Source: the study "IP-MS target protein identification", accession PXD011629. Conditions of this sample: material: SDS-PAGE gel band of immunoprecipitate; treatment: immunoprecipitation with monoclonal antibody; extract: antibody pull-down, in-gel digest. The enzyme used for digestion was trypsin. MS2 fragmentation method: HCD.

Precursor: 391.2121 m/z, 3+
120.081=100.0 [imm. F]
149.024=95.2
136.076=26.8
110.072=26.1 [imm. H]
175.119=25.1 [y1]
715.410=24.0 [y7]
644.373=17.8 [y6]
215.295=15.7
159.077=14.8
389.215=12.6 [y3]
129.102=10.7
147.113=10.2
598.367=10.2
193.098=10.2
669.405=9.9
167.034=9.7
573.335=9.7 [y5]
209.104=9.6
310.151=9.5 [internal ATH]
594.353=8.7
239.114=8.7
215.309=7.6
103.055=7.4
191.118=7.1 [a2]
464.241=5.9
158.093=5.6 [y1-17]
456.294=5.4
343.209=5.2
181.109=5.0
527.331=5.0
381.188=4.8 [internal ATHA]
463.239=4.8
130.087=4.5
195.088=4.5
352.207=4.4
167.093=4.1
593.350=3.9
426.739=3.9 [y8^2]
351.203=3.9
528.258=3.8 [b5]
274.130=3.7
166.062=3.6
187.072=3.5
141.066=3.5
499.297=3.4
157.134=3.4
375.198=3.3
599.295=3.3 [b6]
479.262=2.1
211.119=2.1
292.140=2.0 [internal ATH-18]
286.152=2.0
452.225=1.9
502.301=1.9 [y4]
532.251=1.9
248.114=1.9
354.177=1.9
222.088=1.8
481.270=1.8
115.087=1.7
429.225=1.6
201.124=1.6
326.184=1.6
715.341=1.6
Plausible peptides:
  FATHAAALS[+27.9949]VR, 0.90
Intensity explained: 42%
Species: Homo sapiens
Neutral mass: 1170.614 Da